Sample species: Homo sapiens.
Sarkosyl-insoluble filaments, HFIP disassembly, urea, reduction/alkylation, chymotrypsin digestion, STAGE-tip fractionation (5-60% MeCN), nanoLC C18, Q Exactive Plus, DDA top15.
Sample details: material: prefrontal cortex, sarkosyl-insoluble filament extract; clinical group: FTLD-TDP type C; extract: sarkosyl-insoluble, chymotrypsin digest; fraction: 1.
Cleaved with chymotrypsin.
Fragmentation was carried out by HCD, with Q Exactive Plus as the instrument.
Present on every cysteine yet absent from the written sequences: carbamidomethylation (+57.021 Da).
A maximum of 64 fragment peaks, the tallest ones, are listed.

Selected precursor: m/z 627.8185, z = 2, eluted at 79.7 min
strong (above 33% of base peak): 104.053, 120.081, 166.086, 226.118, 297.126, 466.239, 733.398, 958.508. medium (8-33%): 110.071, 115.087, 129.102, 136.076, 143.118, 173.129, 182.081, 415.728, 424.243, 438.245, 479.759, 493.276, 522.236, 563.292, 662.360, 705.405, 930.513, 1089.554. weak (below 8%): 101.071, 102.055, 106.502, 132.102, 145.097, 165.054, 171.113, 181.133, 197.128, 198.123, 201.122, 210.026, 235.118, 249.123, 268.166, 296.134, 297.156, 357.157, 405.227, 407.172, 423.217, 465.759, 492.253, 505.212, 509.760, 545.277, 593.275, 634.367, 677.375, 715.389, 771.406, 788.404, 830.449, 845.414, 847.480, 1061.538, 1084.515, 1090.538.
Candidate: GLSAHPVAPQMF, 99%
PTMs: none | Monoisotopic mass: 1253.6227 Da | Intensity explained: 84% | Bonds covered: 8 of 11 | From protein: Sterol carrier protein 2 (SCP2, P22307) | Position in protein: 152-163 | Measured neutral mass: 1253.622 Da | Residues the ladder does not order: G1-L2, S3-H5
Annotated peaks: 733.40: b_8 | 958.51: b_10 | 104.05: immonium M | 226.12: int. PQ | 166.09: y_1 | 120.08: immonium F | 466.24: b_5 | 297.13: y_2 | 662.36: b_7 | 143.12: a_2 | 438.25: a_5 | 415.73: b_9²⁺ | 522.24: y_4 | 110.07: immonium H | 705.41: a_8 | 563.29: b_6 | 930.51: a_10 | 479.76: b_10²⁺ | 493.28: int. PVAPQ | 173.13: int. LS-CO | 1089.55: b_11 | 101.07: immonium Q | 505.21: y_4-NH3 | 201.12: int. LS | 357.16: int. PQM | 171.11: b_2 | 634.37: a_7 | 198.12: int. PQ-CO | 830.45: b_9 | 545.28: b_11²⁺ | 268.17: int. PVA | 715.39: b_8-H2O | 593.28: y_5 | 296.13: int. SAH | 407.17: y_3-H2O | 297.16: int. APQ | 405.23: int. AHPV | 235.12: int. HP | 197.13: int. PV | 1084.52: y_10